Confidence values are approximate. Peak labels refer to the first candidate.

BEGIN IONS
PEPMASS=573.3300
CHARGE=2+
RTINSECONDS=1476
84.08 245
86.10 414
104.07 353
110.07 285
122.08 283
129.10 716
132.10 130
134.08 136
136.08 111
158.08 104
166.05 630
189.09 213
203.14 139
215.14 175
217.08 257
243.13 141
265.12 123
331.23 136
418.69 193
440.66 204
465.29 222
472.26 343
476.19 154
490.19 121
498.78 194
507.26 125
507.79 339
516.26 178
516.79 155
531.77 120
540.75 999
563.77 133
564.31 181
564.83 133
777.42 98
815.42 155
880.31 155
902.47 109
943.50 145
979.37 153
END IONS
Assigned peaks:
y1 +L 132.10
y2 +A 203.14
y3 +K 331.23
y8^2 465.29
b2 +SE 217.08
b7 815.42
b8^2 +K 472.26
b9^2 +A 507.79
b9-H2O^2 498.78
a2 189.09
immonium K-NH3 84.08
immonium L/I 86.10
Proposed sequence: SENDKKIKAL, 90%
PTMs: none; Theoretical neutral mass: 1144.6452 Da; Precursor mass error: +0.2 ppm; Share of listed intensity explained: 30%; Bond coverage: 4 of 9; Taxon: Homo sapiens; Stretches of unproven order: S1-E2, N3-I7

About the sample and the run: Sampled organism(s): Homo sapiens. HLA class I peptides immunopurified from 1x10^9 cells with W6/32 antibody, eluted with 1% TFA, 5 kDa filtered; Reprosil C18-Aqua capillary column, 180 min 7-40% acetonitrile gradient, Q Exactive Plus data-dependent MS/MS. The sample: strain: HMy2.C1R transfected with HLA-B*40:02; material: B lymphoblastoid cells; extract: HLA class I-bound peptides (W6/32 immunoaffinity, acid elution). Digestion: none; peptides measured without protease treatment. Precursors were fragmented using HCD.